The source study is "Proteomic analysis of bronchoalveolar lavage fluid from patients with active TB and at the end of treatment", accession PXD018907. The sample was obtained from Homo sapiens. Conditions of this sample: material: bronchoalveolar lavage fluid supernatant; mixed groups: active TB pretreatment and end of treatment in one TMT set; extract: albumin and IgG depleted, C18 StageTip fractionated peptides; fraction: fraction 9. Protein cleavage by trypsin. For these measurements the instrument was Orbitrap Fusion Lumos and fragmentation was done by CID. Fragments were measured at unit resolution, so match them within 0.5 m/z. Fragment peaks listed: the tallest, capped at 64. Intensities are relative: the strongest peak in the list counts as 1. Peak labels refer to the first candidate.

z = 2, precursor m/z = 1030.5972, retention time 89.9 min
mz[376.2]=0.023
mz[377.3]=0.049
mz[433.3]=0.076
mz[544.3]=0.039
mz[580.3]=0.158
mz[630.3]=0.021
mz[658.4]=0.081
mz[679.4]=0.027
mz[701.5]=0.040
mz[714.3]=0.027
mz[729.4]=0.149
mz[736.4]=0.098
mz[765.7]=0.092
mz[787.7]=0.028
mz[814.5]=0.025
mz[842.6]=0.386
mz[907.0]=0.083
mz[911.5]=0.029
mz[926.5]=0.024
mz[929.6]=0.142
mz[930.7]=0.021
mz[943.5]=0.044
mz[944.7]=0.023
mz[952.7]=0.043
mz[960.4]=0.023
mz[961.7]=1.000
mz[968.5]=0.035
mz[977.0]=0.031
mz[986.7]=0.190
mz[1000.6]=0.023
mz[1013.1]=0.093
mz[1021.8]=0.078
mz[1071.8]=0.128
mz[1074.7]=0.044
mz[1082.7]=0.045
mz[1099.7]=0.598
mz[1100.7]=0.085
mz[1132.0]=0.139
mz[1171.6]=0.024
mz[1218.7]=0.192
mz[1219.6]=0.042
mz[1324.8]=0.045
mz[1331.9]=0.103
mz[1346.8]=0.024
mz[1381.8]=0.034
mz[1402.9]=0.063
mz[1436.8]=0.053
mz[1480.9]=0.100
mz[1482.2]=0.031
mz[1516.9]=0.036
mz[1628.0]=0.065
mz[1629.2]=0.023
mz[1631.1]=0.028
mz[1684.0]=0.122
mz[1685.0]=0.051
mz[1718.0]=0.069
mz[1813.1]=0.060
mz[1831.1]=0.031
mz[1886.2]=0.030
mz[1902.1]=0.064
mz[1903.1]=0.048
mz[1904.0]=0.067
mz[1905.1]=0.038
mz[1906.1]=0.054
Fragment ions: 376.2 is y1 +K(+229.16); 433.3 is y2 +G; 580.3 is y3 +F; 679.4 is y4 +V; 736.4 is y5 +G; 961.7 is y7 +PQ; 1074.7 is y8 +L; 1218.7 is y10 +SG; 1331.9 is y11 +L; 1402.9 is y12 +A; 1516.9 is y13 +N; 1631.1 is y14 +N; 1718.0 is y15 +S; 544.3 is b3 +(+229.16)-LSN; 658.4 is b4 +N; 729.4 is b5 +A; 842.6 is b6 +L; 929.6 is b7 +S; 986.7 is b8 +G; 1099.7 is b9 +L; 1324.8 is b11 +PQ; 1381.8 is b12 +G; 1480.9 is b13 +V; 1628.0 is b14 +F; 1685.0 is b15 +G; 911.5 is b7-H2O; 968.5 is b8-H2O; 1082.7 is b9-NH3; 630.3 is a4; 701.5 is a5; 814.5 is a6; 1021.8 is precursor-H2O(2+); 930.7 is b7 iso1; 1100.7 is b9 iso1; 1219.6 is y10 iso1; 1629.2 is b14 iso1
Suggested sequence: (+229.16)-LSNNALSGLPQGVFGK(+229.16)
Assignment confidence: 99%
Formula: C87[13C]8H156N22[15N]2O26
Calculated mass: 2059.1832 Da
Error: -1.6 ppm
Explained intensity: 74%
Bonds covered: 14 of 15
Protein match: Carboxypeptidase N subunit 2 (CPN2, P22792)
Location: 200-215
Species: Homo sapiens